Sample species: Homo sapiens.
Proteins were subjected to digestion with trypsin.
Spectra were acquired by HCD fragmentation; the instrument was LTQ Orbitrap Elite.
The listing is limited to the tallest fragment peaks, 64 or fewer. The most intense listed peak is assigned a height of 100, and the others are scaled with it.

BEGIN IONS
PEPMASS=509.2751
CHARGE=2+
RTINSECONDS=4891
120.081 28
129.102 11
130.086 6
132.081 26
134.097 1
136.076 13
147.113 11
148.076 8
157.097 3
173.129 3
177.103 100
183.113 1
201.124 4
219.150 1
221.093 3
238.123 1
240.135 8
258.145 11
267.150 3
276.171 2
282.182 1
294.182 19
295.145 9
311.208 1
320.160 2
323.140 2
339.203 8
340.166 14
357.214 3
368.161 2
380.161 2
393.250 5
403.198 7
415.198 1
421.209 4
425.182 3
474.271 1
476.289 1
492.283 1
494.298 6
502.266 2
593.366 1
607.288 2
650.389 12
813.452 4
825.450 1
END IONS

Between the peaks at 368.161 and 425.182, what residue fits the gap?
The step is 57.021; glycine (G) has residue mass 57.021 and matches it.

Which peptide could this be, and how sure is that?
[Carbamidomethyl]-FYGVTVFK (prob. 90%)

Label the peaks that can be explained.
177.10 a1, 120.08 imm. F, 294.18 y2, 340.17 a2, 136.08 imm. Y, 650.39 y6, 129.10 y1-H2O, 258.15 int GVT, 147.11 y1, 240.14 int GVT-H2O, 494.30 y4, 130.09 y1-NH3, 393.25 y3, 813.45 y7, 201.12 int VT, 421.21 int YGVT, 357.21 int GVTV, 425.18 b3, 173.13 int VT-CO, 221.09 int YG, 157.10 int GV, 276.17 y2-H2O, 320.16 int YGV, 368.16 b2, 607.29 b5-H2O, 183.11 int VT-H2O, 593.37 y5, 476.29 y4-H2O

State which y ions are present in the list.
y1, y2, y3, y4, y5, y6 and y7.

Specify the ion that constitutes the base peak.
The m/z 177.103 peak is a1, meaning the first residue (F), charge 1+, minus CO.

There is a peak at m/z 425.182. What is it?
Ion b3 is the peak at m/z 425.182: the first 3 residues (FYG), charge 1+.

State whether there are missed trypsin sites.
The peptide contains none.